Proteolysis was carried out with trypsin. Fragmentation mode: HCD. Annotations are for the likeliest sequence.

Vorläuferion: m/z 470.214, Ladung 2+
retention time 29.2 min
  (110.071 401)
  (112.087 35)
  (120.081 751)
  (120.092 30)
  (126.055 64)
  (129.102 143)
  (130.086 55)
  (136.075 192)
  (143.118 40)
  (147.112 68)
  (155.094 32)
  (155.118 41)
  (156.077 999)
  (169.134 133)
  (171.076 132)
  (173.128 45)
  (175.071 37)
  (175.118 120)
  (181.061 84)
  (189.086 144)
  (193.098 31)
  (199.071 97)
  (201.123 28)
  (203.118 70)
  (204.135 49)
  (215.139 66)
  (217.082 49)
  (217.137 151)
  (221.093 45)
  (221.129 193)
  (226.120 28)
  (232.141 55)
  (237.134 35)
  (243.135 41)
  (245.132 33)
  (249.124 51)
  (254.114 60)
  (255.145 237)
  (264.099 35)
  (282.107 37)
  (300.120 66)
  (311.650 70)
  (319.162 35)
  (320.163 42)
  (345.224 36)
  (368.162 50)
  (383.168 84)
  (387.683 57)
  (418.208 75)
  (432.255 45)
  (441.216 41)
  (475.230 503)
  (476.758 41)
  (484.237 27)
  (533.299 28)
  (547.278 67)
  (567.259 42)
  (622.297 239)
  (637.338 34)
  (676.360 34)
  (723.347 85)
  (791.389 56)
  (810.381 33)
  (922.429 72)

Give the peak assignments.
- Imm-H, 110.071
- Imm-F, 120.081
- Imm-Y, 136.075
- y1, 156.077
- a2, 189.086
- internal-GY-28, 193.098
- b2-18, 199.071
- b2, 217.082
- internal-GY, 221.093
- internal-TF-28, 221.129
- y2-18, 237.134
- internal-TF, 249.124
- y2, 255.145
- b3-18, 300.120
- y5(2+), 311.650
- internal-GYV, 320.163
- internal-FGY, 368.162
- y3, 418.208
- y4, 475.230
- y5, 622.297
- y6, 723.347
- y7, 810.381

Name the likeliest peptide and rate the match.
ESTFGYVH
Match confidence: secure

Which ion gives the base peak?
m/z: 156.077 | Ion: y1 | Description: the last residue (H), charge 1+